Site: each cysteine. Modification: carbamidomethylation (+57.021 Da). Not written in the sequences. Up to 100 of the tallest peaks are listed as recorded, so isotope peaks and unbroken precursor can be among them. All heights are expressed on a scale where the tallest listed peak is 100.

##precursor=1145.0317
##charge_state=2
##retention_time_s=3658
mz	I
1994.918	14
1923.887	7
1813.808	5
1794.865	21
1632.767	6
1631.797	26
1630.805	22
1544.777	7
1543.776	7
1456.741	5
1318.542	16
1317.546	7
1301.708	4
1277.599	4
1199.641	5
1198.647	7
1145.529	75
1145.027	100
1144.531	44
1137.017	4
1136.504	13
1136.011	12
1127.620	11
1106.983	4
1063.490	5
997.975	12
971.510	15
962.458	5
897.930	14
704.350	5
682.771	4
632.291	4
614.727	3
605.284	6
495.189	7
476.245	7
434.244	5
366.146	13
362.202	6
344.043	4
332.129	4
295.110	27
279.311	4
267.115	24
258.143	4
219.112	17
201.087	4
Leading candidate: YMAEYSSEEARPGIVENSQK via the M+1 peak, high, 90%
Elemental formula: C97H150N26O36S
Calculated mass: 2287.0427 Da
Matched intensity: 77%
Measured neutral mass: 2288.049 Da (M+1 peak)
Order taken from the database: Y1-M2, P12-I14, S18-K20
Fragment assignments:
parent++ isotope 1145.027
parent++ 2nd isotope 1145.529
parent++ 1144.531
b2 295.110
y15 isotope 1631.797
a2 267.115
y15 1630.805
b11 isotope 1318.542
y9 971.510
parent-NH3++ isotope 1136.504
b3 366.146
parent-NH3++ 1136.011
y10 1127.620
y4 476.245
y11 1198.647
b11 1317.546
y14 isotope 1544.777
b4 495.189
y14 1543.776
y5 605.284
y3 362.202
y13 1456.741
y11 isotope 1199.641
y6 704.350
int. MAE 332.129
y2-NH3 258.143
int. AE 201.087

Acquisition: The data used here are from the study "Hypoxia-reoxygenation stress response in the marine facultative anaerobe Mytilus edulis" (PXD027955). This sample is of Mytilus edulis origin. Conditions of this sample: material: digestive gland mitochondria; extract: phosphoprotein enrichment; treatment: normoxic control. The peptides come from proteins digested with trypsin. The measurements were made on Q Exactive.